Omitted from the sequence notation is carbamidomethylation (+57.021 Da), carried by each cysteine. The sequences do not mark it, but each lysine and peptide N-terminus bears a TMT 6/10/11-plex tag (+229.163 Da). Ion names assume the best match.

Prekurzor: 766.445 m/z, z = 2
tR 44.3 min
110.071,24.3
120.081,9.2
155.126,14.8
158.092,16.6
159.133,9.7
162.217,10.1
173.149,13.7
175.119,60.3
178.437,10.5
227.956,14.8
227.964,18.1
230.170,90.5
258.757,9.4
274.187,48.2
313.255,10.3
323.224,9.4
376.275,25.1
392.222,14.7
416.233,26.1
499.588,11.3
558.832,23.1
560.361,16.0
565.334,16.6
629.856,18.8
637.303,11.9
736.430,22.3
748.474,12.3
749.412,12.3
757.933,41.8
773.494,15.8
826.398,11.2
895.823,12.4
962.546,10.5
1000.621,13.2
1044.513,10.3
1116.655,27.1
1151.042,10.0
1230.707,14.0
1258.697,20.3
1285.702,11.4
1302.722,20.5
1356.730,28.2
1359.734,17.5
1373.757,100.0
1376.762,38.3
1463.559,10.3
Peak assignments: 175.119 y(1) +R; 274.187 y(2) +V; 1116.655 y(7); 558.832 y(7)++; 416.233 b(2) +AD; 773.494 b(3) +K; 1000.621 b(5) +LN; 565.334 b(6)++ +E; 1258.697 b(7) +E; 629.856 b(7)++; 158.092 y(1)-NH3; 1230.707 a(7); 757.933 prec-NH3++; 230.170 cleaved tag
Call: ADKLNEEVR
Assignment confidence: almost certain
Modified residues: only the fixed ones
Elemental formula: C60[13C]8H116N16[15N]2O21
Bond coverage: 6 of 8
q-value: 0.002
From protein: Tropomyosin-2 (Tm2, P09491)
Protein positions: 36-44
Protein's organism: Drosophila melanogaster
Precursor neutral mass: 1530.875 Da

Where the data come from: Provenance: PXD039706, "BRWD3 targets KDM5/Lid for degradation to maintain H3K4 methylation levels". Sample species: Drosophila melanogaster. Experimental condition: material: embryos; time: 18-24 h after egg laying; extract: anti-HA immunoprecipitation; mixed conditions: BRWD3-HA IP and Oregon-R control IP, 3 replicates each. The peptides come from proteins digested with trypsin. MS2 spectra: HCD, acquired on Orbitrap Fusion.